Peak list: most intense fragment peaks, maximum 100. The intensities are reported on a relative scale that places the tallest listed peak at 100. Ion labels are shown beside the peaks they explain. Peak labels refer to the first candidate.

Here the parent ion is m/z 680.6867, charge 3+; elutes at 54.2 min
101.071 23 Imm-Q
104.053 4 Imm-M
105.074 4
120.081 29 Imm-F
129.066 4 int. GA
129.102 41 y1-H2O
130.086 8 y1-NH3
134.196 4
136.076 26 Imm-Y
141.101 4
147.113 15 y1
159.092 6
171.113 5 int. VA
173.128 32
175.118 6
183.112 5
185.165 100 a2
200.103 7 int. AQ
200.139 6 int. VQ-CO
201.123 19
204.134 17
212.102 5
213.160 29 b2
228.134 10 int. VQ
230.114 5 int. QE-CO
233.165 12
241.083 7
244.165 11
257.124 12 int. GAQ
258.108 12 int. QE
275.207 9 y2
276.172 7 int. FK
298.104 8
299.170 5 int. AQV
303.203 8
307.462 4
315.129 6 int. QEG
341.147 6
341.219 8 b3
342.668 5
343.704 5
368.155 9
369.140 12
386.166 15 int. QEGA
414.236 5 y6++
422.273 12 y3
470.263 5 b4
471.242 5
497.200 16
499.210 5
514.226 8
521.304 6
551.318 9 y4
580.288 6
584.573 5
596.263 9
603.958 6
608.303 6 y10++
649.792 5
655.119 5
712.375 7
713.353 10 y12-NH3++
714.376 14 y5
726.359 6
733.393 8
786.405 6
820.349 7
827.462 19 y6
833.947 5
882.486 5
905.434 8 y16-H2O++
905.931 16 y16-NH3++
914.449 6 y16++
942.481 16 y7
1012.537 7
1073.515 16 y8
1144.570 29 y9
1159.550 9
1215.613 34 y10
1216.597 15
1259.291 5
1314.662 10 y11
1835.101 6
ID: LVQEGAQVAAMDLYEFKK - 0.99
Theoretical neutral mass: 2039.0398 Da
Share of listed intensity explained: 63%
Precursor neutral mass: 2039.038 Da
Residues whose order the peaks leave open: L1-V2, G5-Q7

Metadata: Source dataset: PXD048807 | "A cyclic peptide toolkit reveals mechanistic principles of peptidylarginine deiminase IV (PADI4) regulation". Species: Mus musculus. Sample conditions: strain: E14 mouse embryonic stem cells; material: cell lysate; genotype: stable expression of human PADI4; extract: cyclic peptide pull-down. For digestion, trypsin was used. Instrument: Q Exactive; fragmentation: HCD.